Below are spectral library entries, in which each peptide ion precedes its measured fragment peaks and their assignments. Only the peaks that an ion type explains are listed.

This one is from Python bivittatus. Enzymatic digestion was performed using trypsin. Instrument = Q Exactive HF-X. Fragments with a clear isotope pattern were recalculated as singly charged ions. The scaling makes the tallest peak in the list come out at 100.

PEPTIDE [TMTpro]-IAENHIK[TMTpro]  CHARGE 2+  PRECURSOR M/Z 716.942
'1432.879','100' "prec"
'1015.586','13' "y6"
'982.565','11' "b6"
'954.572','3' "a6"
'944.548','5' "y5"
'869.480','26' "b5"
'841.485','8' "a5"
'815.506','8' "y4"
'732.422','14' "b4"
'707.940','2' "prec-H2O^2+"
'701.463','12' "y3"
'618.378','9' "b3"
'564.404','19' "y2"
'489.336','8' "b2"
'451.320','37' "y1"
'418.298','19' "b1"
'390.304','9' "a1"
'305.214','13' "whole tag"
'110.072','5' "Imm-H"
How sure: confident

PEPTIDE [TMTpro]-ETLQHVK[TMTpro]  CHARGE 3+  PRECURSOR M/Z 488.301
'913.506','12' "b5"
'896.479','3' "b5-NH3"
'885.511','5' "a5"
'798.479','6' "y4-NH3"
'776.447','57' "b4"
'748.452','10' "a4"
'687.447','28' "y3"
'648.389','37' "b3"
'630.378','6' "b3-H2O"
'620.393','10' "a3"
'550.389','43' "y2"
'535.305','46' "b2"
'517.294','8' "b2-H2O"
'507.310','3' "a2"
'451.320','67' "y1"
'434.257','17' "b1"
'305.214','8' "whole tag"
'237.135','5' "internal HV"
'209.140','9' "internal HV-CO"
'110.072','100' "Imm-H"
How sure: confident

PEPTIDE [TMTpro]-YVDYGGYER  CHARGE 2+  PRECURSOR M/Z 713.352
'1425.698','49' "prec"
'959.481','11' "b6"
'958.426','4' "y8"
'902.458','5' "b5"
'859.358','6' "y7"
'845.436','5' "b4"
'744.332','100' "y6"
'727.304','6' "y6-NH3"
'682.373','26' "b3"
'581.268','5' "y5"
'567.346','6' "b2"
'468.278','13' "b1"
'440.283','7' "a1"
'305.214','10' "whole tag"
'287.135','6' "y2-NH3"
'278.114','5' "internal YGG"
'221.092','4' "internal YG"
'193.097','3' "internal YG-CO"
'175.119','43' "y1"
'158.092','7' "y1-NH3"
'136.076','34' "Imm-Y"
'112.087','5' "Imm-R-NH3"
How sure: confident

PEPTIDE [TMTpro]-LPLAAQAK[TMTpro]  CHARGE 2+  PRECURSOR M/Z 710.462
'1419.924','19' "prec"
'1002.627','57' "y7"
'898.568','7' "b6"
'792.490','18' "y5"
'770.509','8' "b5"
'721.453','18' "y4"
'699.472','12' "b4"
'650.415','12' "y3"
'633.386','5' "y3-NH3"
'628.436','12' "b3"
'600.441','5' "a3"
'522.357','28' "y2"
'481.276','5' "internal PLAAQ"
'451.320','34' "y1"
'418.299','100' "b1"
'390.304','51' "a1"
'353.218','6' "internal PLAA"
'305.214','50' "whole tag"
'282.181','11' "internal PLA"
'211.144','7' "internal PL"
'183.149','9' "internal PL-CO"
How sure: confident

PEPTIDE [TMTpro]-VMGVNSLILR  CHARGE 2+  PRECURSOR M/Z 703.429
'1405.852','100' "prec"
'1118.655','3' "b8"
'1005.572','7' "b7"
'1002.576','18' "y9"
'987.560','4' "b7-H2O"
'892.488','13' "b6"
'874.477','9' "b6-H2O"
'871.536','7' "y8"
'805.455','3' "b5"
'698.420','2' "y6-NH3"
'691.413','5' "b4"
'592.345','4' "b3"
'535.323','4' "b2"
'404.283','14' "b1"
'376.288','6' "a1"
'305.214','8' "whole tag"
'288.203','3' "y2"
'271.176','4' "y2-NH3"
'175.119','21' "y1"
'158.092','3' "y1-NH3"
How sure: confident